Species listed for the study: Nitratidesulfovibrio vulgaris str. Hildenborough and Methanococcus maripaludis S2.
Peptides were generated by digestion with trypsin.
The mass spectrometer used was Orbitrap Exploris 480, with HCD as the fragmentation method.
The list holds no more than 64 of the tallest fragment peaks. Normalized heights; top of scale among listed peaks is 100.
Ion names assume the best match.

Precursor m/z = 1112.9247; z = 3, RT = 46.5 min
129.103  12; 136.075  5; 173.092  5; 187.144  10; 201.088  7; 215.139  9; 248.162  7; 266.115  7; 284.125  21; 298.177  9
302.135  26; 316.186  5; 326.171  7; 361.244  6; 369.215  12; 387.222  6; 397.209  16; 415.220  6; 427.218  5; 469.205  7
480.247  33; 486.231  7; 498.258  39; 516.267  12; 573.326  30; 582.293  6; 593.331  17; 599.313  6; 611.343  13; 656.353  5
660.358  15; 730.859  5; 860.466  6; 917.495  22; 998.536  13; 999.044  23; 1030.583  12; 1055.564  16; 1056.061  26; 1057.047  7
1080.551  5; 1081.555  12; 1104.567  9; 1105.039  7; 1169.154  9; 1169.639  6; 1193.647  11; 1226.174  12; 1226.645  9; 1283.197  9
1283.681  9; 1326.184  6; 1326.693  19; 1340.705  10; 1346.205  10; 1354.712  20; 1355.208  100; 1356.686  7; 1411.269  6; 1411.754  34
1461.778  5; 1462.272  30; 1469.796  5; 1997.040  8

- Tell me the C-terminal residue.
  The residue is lysine (K).

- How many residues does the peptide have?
  It contains 31 residues.

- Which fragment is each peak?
  129.103: y1-18
136.075: imm Y
173.092: a2
187.144: internal-TL-28
201.088: b2
215.139: internal-TL
248.162: y2
284.125: b3-18
298.177: internal-LSP
302.135: b3
316.186: internal-TLT
326.171: internal-PID
361.244: y3
387.222: y7^2
397.209: b4-18
415.220: b4
427.218: internal-PIDT
498.258: b5-18
516.267: b5
573.326: y5
611.343: b6-18
660.358: y6
860.466: y8
917.495: y9
998.536: y18^2
999.044: b19^2
1030.583: y10
1055.564: y19^2
1056.061: y19^2 13C
1193.647: y11
1326.184: y24^2
1326.693: y24^2 13C
1340.705: y12
1346.205: y25-17^2
1354.712: y25^2
1411.269: y26^2
1461.778: y27^2
1997.040: b19

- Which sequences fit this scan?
    EATLTIGSNNLINPIDTTKFYLGSLSPDITK (99%)

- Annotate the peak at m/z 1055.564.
  m/z 1055.564, ion y19^2, the last 19 residues (NPIDTTKFYLGSLSPDITK), charge 2+.

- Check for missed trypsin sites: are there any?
  1, namely after K19.

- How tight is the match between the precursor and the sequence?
  We calculate m/z 1112.9240, so the error is +0.7 ppm.